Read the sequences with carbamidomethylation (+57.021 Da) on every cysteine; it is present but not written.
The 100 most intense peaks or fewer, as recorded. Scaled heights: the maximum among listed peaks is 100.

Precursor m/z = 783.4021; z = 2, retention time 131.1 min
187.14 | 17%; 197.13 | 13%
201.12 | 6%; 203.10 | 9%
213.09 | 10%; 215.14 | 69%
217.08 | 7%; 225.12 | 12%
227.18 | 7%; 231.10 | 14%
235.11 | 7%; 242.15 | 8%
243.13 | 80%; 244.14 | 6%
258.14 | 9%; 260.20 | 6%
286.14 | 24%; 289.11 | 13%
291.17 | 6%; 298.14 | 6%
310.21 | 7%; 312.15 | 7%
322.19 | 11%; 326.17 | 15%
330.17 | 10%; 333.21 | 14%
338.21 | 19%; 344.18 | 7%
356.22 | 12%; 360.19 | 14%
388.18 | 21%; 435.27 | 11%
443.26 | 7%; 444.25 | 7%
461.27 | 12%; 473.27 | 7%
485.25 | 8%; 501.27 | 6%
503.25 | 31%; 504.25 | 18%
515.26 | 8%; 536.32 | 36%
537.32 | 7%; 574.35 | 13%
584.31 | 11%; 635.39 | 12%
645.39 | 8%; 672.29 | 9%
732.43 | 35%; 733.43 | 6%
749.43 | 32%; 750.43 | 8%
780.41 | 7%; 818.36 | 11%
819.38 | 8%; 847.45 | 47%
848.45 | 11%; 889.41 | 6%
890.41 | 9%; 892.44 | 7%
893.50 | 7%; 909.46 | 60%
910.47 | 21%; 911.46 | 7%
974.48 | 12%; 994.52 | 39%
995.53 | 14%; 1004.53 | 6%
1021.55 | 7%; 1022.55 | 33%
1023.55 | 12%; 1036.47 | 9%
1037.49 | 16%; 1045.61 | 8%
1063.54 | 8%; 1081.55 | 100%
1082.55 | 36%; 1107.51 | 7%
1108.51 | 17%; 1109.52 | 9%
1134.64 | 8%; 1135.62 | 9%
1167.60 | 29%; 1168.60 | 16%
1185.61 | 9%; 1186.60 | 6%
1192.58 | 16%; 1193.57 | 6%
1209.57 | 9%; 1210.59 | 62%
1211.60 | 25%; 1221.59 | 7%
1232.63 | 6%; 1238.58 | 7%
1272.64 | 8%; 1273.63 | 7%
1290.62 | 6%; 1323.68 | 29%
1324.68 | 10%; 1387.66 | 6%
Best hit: ELLQ[Deamidated]SFDSALQSVK
Confidence in the match: 0.99
Lower-ranked matches: none in contention
Modified residues: deamidation on Q4; Molecular formula: C69H112N16O25; Theoretical neutral mass: 1564.7985 Da; Mass error: -5.6 ppm; Explained intensity: 48%; Backbone bonds with an ion: 10 of 13; From protein: E3 SUMO-protein ligase RanBP2 (RANBP2, P49792); Protein positions: 257-270; Species: Homo sapiens; Measured neutral mass: 1564.790 Da; Order not shown by the fragments: E1-L2, S12-K14
Peak annotations: 215.14 a2, 217.08 int Q[Deamidated]S, 225.12 b2-H2O, 227.18 int LL, 235.11 int SF, 242.15 int LQ, 243.13 b2, 244.14 b2 isotope, 312.15 int LQ[Deamidated]S-H2O, 330.17 int LQ[Deamidated]S, 333.21 y3, 338.21 b3-H2O, 356.22 b3, 443.26 y4-H2O, 444.25 y4-NH3, 461.27 y4, 574.35 y5, 645.39 y6, 732.43 y7, 733.43 y7 isotope, 847.45 y8, 848.45 y8 isotope, 994.52 y9, 995.53 y9 isotope, 1063.54 y10-H2O, 1081.55 y10, 1082.55 y10 isotope, 1192.58 y11-H2O, 1193.57 y11-NH3, 1210.59 y11, 1211.60 y11 isotope, 1323.68 y12, 1324.68 y12 isotope

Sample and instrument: This one is from Homo sapiens. Sample details: run type: fraction series; material: cell lysate tryptic digest; method: 2D SCX-RP UHPLC-MS/MS, long gradients; fraction: SCX 10 mM salt step. Digestion protease: trypsin. Precursor fragmentation: HCD.